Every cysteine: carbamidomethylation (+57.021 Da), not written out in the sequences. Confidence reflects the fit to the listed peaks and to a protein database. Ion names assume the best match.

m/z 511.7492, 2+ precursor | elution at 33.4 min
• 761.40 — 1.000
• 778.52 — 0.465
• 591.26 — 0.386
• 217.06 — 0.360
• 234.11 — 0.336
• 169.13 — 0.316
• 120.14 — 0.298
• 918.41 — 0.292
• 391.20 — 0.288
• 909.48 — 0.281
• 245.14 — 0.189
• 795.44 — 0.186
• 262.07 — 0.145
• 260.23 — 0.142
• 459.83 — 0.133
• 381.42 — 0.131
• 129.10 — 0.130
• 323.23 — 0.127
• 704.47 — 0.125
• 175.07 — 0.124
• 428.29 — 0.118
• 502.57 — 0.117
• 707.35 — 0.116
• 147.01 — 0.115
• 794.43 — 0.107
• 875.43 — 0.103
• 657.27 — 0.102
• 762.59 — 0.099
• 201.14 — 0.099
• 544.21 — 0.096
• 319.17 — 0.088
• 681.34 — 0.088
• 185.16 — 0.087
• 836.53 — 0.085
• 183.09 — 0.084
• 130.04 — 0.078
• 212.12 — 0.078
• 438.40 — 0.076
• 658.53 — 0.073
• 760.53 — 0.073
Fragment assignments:
185.16 y1
428.29 y3
591.26 y4
704.47 y5
761.40 y6
381.42 y6++
262.07 b2
319.17 b3
245.14 b2-NH3
234.11 a2
502.57 precursor-H2O++
120.14 Imm-F
762.59 y6 iso1
Match: NFGLYNER[Label:13C(6)15N(4)]
Assignment confidence: 0.98
Formula: C39[13C]6H65N9[15N]4O14
Calculated monoisotopic mass: 1021.4857 Da
Precursor mass error: -1.8 ppm
Share of listed intensity explained: 43%
Backbone bonds with an ion: 5 of 7
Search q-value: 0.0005
Protein: Aspartate aminotransferase, cytoplasmic (GOT1, P17174)
Protein positions: 260-267
Taxon: Homo sapiens
Observed mass: 1021.484 Da

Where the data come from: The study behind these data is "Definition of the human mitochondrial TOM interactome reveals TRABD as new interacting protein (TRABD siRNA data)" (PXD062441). The biological material was derived from Homo sapiens. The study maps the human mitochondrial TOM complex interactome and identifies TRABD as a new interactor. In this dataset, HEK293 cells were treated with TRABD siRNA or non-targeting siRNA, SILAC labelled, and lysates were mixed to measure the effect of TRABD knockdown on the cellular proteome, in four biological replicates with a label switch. The sample: strain: HEK293 Flp-In T-REx; material: whole cell lysate; medium: SILAC DMEM high glucose with 10% dialyzed FBS; time: 72 h after siRNA transfection; silac mix: TRABD siRNA versus non-targeting siRNA. Cleaved with trypsin. Mass spectrometer: Orbitrap Ascend. Fragmentation method: HCD. Expect fragment mass errors of up to 0.5 m/z.